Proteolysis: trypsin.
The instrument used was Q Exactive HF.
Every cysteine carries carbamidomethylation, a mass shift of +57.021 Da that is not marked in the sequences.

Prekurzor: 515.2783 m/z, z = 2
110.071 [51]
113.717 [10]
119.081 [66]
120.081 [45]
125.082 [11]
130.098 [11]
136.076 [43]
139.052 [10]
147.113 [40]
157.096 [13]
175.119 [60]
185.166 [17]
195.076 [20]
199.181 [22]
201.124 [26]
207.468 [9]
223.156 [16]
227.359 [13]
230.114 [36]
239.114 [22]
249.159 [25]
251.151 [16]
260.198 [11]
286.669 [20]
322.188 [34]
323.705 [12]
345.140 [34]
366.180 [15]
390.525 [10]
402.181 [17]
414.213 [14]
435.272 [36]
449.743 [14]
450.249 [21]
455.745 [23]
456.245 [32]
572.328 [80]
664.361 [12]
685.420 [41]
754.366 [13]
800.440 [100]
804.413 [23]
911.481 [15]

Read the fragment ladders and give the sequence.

The precursor at m/z 515.2783, charge 2+, has a neutral mass of 1028.542 Da.

y ions in order from the C-terminus, measured from water plus a proton (19.018):
y1 175.119: +156.101 = R
y2 322.188: +147.069 = F
y3 435.272: +113.084 = L/I
y4 572.328: +137.056 = H
y5 685.420: +113.092 = L/I
y6 800.440: +115.020 = D
Gap between the last y ion and the whole peptide (MH+): 229.11 = a mass that would fit Q + T

b ions in order from the N-terminus, measured from a proton (1.007):
b2 230.114: +229.107 = a mass that would fit Q + T
b3 345.140: +115.026 = D

From these steps alone: <gap 229.107>DLHLFR. I and L are not distinguished.

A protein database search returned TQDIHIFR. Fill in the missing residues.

Gap 229.107 -> TQ (229.106)
Total: 1028.540 Da calculated, 1028.542 Da from the precursor.

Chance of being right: 0.99
Explained peaks: 175.119 (y1), 322.188 (y2), 435.272 (y3), 572.328 (y4), 286.669 (y4^2+), 685.420 (y5), 800.440 (y6), 230.114 (b2), 345.140 (b3), 911.481 (y7-NH3), 455.745 (y7-H2O^2+), 456.245 (y7-NH3^2+), 223.156 (int IH-CO), 251.151 (int IH), 366.180 (int DIH), 110.071 (H immonium), 120.081 (F immonium)